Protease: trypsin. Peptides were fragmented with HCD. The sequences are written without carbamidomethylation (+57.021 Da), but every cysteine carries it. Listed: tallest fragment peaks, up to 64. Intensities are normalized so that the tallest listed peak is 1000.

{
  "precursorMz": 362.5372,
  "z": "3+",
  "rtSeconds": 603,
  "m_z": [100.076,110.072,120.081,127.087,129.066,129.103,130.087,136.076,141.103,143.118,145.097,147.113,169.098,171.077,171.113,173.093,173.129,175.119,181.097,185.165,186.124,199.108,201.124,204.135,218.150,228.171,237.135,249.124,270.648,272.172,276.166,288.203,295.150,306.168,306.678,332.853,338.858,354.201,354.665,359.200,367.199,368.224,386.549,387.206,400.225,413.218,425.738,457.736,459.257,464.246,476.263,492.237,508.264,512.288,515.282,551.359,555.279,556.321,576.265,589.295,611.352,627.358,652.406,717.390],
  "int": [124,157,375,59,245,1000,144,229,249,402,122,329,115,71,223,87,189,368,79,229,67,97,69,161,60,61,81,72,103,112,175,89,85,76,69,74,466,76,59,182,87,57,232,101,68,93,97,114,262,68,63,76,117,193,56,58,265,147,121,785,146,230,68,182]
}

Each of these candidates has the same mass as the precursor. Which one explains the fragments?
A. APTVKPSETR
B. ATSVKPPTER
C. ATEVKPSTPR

Candidate A, APTVKPSETR.

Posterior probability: 99%
Annotated peaks: 175.119 [y1+] | 276.166 [y2+] | 492.237 [y4+] | 589.295 [y5+] | 295.150 [y5++] | 717.390 [y6+] | 359.200 [y6++] | 459.257 [y8++] | 338.858 [y9+++] | 169.098 [b2+] | 141.103 [a2+]